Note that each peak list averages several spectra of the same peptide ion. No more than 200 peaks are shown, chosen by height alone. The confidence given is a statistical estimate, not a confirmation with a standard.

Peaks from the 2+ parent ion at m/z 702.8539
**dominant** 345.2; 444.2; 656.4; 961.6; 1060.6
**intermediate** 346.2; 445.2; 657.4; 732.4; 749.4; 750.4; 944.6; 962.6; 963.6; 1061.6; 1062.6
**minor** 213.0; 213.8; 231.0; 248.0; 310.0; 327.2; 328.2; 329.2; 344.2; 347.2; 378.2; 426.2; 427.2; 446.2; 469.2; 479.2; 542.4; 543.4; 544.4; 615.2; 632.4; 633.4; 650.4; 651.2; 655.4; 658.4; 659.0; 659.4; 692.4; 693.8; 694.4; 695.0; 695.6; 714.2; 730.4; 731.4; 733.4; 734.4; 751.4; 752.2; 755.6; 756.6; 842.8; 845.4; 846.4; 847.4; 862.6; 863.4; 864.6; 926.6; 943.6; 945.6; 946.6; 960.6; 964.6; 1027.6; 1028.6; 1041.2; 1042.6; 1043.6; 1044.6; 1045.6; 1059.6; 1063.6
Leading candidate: YDVTGNVLVVPDN - 99%
Modifications: none | Elemental formula: C62H97N15O22 | Explained intensity: 79%
Peak assignments:
mz,ion
345.2,y3
444.2,y4
543.4,y5
656.4,y6
926.6,y9
1027.6,y10
378.2,b3
479.2,b4
650.4,b6
749.4,b7
862.6,b8
961.6,b9
1060.6,b10
327.2,y3-H2O
426.2,y4-H2O
427.2,y4-NH3
632.4,b6-H2O
731.4,b7-H2O
732.4,b7-NH3
845.4,b8-NH3
943.6,b9-H2O
944.6,b9-NH3
1042.6,b10-H2O
1043.6,b10-NH3
445.2,y4 13C
544.4,y5 13C
657.4,y6 13C
733.4,b7-NH3 13C
750.4,b7 13C
945.6,b9-NH3 13C
962.6,b9 13C
1028.6,y10 13C
1044.6,b10-NH3 13C
1061.6,b10 13C

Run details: The origin of the sample is Danio rerio. Fragmented using CID. Fragment m/z values are accurate only to about 0.5.